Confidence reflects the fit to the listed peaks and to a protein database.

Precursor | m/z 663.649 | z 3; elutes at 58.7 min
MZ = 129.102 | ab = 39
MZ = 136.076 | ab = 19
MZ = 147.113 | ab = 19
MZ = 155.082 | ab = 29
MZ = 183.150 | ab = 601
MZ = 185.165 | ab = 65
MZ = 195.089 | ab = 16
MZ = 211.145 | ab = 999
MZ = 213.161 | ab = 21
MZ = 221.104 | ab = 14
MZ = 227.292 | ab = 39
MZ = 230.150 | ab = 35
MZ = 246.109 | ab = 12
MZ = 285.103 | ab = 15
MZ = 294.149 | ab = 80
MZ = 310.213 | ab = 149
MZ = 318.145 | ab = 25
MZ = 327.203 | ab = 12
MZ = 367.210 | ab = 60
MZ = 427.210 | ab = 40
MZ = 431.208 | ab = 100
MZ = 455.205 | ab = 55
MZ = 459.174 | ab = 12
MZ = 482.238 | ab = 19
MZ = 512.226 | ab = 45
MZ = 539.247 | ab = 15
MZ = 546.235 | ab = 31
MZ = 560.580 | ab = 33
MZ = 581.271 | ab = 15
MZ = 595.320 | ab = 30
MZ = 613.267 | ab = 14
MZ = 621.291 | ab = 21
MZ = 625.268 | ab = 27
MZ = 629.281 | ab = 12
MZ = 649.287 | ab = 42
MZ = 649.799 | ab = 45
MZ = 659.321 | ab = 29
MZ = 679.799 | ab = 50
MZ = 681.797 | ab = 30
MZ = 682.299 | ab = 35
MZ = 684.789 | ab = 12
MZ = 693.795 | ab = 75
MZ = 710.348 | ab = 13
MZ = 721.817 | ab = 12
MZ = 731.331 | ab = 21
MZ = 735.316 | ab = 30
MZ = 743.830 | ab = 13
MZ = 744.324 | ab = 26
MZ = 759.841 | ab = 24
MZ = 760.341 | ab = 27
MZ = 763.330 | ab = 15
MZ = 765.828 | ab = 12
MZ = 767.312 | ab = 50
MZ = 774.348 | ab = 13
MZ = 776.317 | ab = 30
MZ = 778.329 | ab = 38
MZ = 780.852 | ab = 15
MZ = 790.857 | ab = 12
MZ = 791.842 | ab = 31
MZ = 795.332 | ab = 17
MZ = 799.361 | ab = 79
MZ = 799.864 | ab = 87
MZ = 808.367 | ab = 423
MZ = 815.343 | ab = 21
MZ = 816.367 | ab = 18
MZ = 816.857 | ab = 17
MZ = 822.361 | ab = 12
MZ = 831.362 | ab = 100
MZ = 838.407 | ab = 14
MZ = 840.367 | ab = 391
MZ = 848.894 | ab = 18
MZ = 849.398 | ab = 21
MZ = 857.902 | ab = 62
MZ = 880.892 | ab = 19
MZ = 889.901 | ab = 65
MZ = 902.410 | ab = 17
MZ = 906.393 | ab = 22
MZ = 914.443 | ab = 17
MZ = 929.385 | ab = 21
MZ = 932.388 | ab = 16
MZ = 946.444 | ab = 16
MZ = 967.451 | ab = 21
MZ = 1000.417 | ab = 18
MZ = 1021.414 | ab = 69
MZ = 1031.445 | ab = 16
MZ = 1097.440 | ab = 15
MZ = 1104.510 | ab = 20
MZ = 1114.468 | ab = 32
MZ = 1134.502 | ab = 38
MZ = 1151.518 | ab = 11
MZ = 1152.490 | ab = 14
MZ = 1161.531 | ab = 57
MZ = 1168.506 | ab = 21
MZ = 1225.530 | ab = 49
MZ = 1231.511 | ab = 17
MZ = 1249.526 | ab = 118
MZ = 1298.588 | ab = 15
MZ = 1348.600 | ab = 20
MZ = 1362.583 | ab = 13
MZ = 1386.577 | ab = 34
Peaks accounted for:
- y_1+, 147.113
- y_2+, 294.149
- y_3+, 431.208
- y_4+, 546.235
- y_5+, 659.321
- y_6+, 774.348
- y_7+, 902.410
- y_8+, 1031.445
- y_9+, 1168.506
- y_10+, 1225.530
- y_10++, 613.267
- y_11+, 1362.583
- y_11++, 681.797
- y_12++, 763.330
- y_13++, 791.842
- y_14++, 840.367
- y_14+++, 560.580
- y_15++, 889.901
- y_16++, 946.444
- b_2+, 211.145
- b_3+, 310.213
- y_1-H2O+, 129.102
- y_2-CH4SO+, 230.150
- y_3-CH4SO+, 367.210
- y_4-CH4SO+, 482.238
- y_5-CH4SO+, 595.320
- y_6-CH4SO+, 710.348
- y_7-CH4SO+, 838.407
- y_8-CH4SO+, 967.451
- y_9-CH4SO+, 1104.510
- y_10-CH4SO+, 1161.531
- y_10-CH4SO++, 581.271
- y_11-CH4SO+, 1298.588
- y_11-CH4SO++, 649.799
- y_12-CH4SO++, 731.331
- y_13-CH4SO++, 759.841
- y_14-CH4SO++, 808.367
- y_14-H2O++, 831.362
- y_15-CH4SO++, 857.902
- y_15-H2O++, 880.892
- y_16-CH4SO++, 914.443
- a_2+, 183.150
- PG internal, 155.082
- LV-CO internal, 185.165
- HG internal, 195.089
- LV internal, 213.161
- HM(+15.99) internal, 285.103
- PGY internal, 318.145
- PGYH internal, 455.205
- PGYHG internal, 512.226
- PGYHGH internal, 649.287
- imm(Y), 136.076
- y_11++ iso1, 682.299
- y_13-CH4SO++ iso1, 760.341
Match: PLVPGYHGHEQDIDHM(+15.99)K
Confidence: confident, 98%
Modifications: oxidation on M16
Chemical formula: C87H129N25O27S
Explained intensity: 76%
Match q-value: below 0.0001
Neutral mass: 1987.925 Da
Order taken from the database: none

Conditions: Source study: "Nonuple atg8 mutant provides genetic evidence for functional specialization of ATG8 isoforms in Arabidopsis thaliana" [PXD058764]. The sample is from Arabidopsis thaliana. Experimental condition: strain: Col-0; material: seedlings, 7-day-old; extract: streptavidin pull-down of biotinylated proteins, on-bead trypsin digest. Protease used: trypsin. Instrument: Orbitrap Exploris 480; fragmentation: HCD.